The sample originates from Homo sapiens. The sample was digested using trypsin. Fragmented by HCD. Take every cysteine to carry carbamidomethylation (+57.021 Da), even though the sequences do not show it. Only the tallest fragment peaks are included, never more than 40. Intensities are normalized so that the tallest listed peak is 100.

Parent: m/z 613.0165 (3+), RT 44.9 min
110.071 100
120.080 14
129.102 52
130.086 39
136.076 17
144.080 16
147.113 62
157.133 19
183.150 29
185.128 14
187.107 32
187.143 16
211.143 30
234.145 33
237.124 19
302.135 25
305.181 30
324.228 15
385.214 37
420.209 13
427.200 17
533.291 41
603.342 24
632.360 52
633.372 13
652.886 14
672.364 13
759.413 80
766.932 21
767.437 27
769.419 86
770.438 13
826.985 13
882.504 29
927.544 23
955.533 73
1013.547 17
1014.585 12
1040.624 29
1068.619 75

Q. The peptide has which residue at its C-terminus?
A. Lysine, symbol K.

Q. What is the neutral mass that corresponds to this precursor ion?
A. 1836.028 Da, obtained as 3 × (m/z − 1.00728).

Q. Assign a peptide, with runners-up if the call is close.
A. IAPRYSAPVIHVLDASK - 99%

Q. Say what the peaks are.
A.
mz,ion
110.07,imm(H)
129.10,y1-H2O
130.09,y1-NH3
136.08,imm(Y)
147.11,y1
157.13,a2
185.13,b2
234.15,y2
305.18,y3
385.21,y7 2+
420.21,y4
533.29,y5
603.34,b11 2+
632.36,y6
759.41,b7
766.93,b14 2+
767.44,b14 2+ isotope
769.42,y7
882.50,y8
927.54,a9
955.53,b9
1040.62,a10
1068.62,b10